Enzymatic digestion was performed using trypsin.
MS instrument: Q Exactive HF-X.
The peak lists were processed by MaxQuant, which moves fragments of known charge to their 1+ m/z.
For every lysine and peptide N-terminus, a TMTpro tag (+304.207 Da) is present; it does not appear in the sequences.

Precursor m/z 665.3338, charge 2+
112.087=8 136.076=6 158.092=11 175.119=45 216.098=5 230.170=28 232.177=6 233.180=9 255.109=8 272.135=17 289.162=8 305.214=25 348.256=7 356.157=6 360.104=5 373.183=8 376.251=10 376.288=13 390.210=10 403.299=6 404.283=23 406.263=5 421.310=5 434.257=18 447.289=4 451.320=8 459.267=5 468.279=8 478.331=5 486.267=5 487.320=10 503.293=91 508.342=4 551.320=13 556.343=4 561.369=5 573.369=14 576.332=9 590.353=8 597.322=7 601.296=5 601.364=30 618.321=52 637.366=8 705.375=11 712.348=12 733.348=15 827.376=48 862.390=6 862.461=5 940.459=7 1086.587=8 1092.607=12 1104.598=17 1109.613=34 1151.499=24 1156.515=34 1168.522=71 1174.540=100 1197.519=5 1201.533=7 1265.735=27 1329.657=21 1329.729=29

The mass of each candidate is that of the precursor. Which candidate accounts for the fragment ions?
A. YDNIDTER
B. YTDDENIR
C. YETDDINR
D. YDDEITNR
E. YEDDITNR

E fits best. Tally of matched b and y ions: 3 for A, 3 for B, 6 for C, 8 for D and 12 for E.

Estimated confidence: 99%
Marked peaks:
  112.087 imm. R-NH3
  136.076 imm. Y
  158.092 y1-NH3
  175.119 y1
  272.135 y2-NH3
  289.162 y2
  305.214 tag ion
  360.104 int. EDD
  373.183 y3-NH3
  390.210 y3
  468.279 b1
  486.267 y4-NH3
  503.293 y4
  597.322 b2
  601.296 y5-NH3
  618.321 y5
  712.348 b3
  733.348 y6
  827.376 b4
  862.390 y7
  940.459 b5
  1329.657 precursor